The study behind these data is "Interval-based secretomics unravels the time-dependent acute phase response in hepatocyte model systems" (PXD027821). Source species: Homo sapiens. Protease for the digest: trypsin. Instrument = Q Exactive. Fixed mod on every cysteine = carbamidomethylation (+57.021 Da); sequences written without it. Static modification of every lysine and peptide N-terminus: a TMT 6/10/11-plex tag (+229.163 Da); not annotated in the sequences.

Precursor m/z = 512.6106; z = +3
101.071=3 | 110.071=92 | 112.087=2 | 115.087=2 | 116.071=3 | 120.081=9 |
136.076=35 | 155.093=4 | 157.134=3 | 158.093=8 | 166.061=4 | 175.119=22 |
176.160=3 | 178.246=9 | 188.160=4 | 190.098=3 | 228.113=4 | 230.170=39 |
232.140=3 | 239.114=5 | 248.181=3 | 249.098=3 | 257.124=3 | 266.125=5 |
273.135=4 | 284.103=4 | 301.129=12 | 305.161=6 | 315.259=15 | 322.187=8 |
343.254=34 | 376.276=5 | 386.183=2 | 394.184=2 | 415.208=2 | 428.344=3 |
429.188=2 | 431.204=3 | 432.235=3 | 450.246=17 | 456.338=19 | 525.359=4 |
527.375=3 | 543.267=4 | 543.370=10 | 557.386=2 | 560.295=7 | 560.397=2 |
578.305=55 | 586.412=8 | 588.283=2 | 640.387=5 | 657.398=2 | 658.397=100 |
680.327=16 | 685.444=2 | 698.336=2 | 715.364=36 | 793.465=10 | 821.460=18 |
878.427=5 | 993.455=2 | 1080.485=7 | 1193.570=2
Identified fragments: 175.119 (y1) | 322.187 (y2) | 450.246 (y3) | 578.305 (y4) | 715.364 (y5) | 878.427 (y6) | 993.455 (y7) | 1080.485 (y8) | 1193.570 (y9) | 343.254 (b1) | 456.338 (b2) | 543.370 (b3) | 658.397 (b4) | 821.460 (b5) | 158.093 (y1-NH3) | 305.161 (y2-NH3) | 432.235 (y3-H2O) | 560.295 (y4-H2O) | 698.336 (y5-NH3) | 431.204 (y6-NH3(2+)) | 588.283 (y9-H2O(2+)) | 525.359 (b3-H2O) | 640.387 (b4-H2O) | 315.259 (a1) | 428.344 (a2) | 793.465 (a5) | 257.124 (int QQ) | 266.125 (int HQ) | 273.135 (int YH-CO) | 301.129 (int YH) | 394.184 (int HQQ) | 429.188 (int YHQ) | 101.071 (imm(Q)) | 110.071 (imm(H)) | 112.087 (imm(R-NH3)) | 120.081 (imm(F)) | 136.076 (imm(Y)) | 230.170 (whole tag)
Proposed sequence: IISDYHQQFR
Estimated confidence: 99%
PTMs: only the fixed ones; Molecular formula: C67[13C]4H107N18[15N]O19; Theoretical neutral mass: 1534.8095 Da; Precursor error: +0.3 ppm; Matched intensity: 85%; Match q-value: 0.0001; Source protein: Apolipoprotein B-100 (APOB, P04114); Location: 4487-4496; Taxon: Homo sapiens; Measured neutral mass: 1534.810 Da